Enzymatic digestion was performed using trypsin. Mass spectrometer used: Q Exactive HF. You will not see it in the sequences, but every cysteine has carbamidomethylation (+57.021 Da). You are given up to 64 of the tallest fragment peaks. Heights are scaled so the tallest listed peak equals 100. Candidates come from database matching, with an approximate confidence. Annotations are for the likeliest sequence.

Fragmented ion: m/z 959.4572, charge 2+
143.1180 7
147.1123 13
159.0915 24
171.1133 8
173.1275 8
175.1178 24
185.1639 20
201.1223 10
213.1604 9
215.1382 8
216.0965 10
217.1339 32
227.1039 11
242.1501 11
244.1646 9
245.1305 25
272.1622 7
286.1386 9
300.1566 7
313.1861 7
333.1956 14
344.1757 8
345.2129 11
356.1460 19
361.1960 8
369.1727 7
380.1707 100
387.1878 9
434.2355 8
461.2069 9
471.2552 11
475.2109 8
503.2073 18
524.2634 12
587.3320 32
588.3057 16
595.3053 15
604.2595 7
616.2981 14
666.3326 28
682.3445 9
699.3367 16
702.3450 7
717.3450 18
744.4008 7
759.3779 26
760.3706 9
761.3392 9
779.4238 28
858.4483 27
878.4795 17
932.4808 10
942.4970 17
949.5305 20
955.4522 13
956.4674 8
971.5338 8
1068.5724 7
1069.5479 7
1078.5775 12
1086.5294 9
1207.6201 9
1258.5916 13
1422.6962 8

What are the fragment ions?
147.1123: y1; 333.1956: y2; 434.2355: y3; 682.3445: y5; 955.4522: y7; 1068.5724: y8; 245.1305: b2; 1422.6962: y11-NH3; 217.1339: a2; 159.0915: W immonium

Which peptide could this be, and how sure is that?
FPFSENQICLTFTWK (confidence 0.90)

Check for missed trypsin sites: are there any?
Zero missed sites.